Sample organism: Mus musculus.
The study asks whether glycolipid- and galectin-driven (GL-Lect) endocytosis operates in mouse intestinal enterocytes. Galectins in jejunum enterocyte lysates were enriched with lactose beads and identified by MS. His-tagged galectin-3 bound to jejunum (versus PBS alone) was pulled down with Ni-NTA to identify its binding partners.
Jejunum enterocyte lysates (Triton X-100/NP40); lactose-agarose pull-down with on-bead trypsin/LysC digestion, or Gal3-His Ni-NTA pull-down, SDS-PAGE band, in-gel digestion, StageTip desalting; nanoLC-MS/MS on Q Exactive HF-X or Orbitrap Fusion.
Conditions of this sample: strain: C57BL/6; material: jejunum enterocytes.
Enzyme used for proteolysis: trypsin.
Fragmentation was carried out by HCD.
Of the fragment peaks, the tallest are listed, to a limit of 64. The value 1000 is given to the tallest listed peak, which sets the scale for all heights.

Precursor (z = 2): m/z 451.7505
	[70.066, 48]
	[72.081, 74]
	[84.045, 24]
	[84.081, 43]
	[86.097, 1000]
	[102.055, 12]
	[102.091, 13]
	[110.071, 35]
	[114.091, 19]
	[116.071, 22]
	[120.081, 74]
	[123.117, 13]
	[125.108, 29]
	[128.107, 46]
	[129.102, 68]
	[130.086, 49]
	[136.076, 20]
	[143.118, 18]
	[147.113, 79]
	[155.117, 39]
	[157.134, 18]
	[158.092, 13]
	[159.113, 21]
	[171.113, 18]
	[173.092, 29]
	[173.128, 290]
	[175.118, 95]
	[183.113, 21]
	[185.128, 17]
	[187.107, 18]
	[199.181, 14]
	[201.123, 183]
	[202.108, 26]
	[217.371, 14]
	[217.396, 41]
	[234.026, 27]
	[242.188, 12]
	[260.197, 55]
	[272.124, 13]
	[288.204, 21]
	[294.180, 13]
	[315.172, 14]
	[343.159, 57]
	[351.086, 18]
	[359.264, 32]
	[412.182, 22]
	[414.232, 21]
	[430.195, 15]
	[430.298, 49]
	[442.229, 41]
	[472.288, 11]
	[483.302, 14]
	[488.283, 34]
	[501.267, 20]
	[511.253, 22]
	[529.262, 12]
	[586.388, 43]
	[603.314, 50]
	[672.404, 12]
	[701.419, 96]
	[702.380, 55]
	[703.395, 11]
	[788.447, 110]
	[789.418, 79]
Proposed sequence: ISVDEALR (very high, 99%)
PTMs: none | Monoisotopic mass: 901.4869 Da | Mass error: -0.5 ppm | Bonds covered: 6 of 7 | Protein match: Mitogen-activated protein kinase 9 (Mapk9, Q9WTU6)
Ion assignments: 72.081 (imm(V)); 84.045 (imm(E-H2O)); 86.097 (imm(L/I)); 102.055 (imm(E)); 157.134 (internal-AL-CO); 158.092 (y1-NH3); 159.113 (internal-SV-CO); 173.128 (a2); 175.118 (y1); 183.113 (b2-H2O); 185.128 (internal-AL); 187.107 (internal-SV); 201.123 (b2); 288.204 (y2); 488.283 (y4); 603.314 (y5); 702.380 (y6); 789.418 (y7)